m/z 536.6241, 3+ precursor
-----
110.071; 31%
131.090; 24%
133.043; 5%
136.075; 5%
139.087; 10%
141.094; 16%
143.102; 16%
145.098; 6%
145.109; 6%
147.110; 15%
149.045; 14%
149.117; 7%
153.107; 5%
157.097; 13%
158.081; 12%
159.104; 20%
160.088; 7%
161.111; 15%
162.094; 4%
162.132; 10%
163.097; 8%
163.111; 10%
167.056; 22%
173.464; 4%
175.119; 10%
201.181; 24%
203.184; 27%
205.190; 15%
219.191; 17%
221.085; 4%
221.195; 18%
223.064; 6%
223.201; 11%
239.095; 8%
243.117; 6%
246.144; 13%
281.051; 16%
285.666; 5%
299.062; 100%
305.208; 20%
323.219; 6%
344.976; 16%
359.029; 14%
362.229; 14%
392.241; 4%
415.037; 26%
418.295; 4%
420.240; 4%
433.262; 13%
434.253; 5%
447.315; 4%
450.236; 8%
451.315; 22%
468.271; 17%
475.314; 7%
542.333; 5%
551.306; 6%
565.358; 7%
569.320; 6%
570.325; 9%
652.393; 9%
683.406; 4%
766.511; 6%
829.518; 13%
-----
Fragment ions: y1 = 451.315; y2 = 565.358; y3 = 652.393; b1 = 468.271; b2 = 569.320; b2-H2O = 551.306; immonium C(cam) = 133.043; immonium Y = 136.075; whole tag = 305.208
Suggested sequence: [iTRAQ8plex]-YTC[Carbamidomethyl]QVSNK[iTRAQ8plex], fairly confident
Mods: an iTRAQ 8-plex tag on the N-terminus, carbamidomethylation on C3 and an iTRAQ 8-plex tag on K8
Molecular formula: C55[13C]14H114N18[15N]2O21S
Precursor error: -5.8 ppm
Matched intensity: 12%
Cleavages seen: 5 of 7
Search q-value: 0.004
Observed mass: 1606.850 Da
Residues the ladder does not order: C3-V5

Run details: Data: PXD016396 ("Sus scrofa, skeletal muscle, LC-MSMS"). Sample organism: Sus scrofa domesticus. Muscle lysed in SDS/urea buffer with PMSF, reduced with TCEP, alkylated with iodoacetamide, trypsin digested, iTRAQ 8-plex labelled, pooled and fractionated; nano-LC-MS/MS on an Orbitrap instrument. Digestion was done with trypsin. Data were collected with HCD fragmentation on Orbitrap Fusion.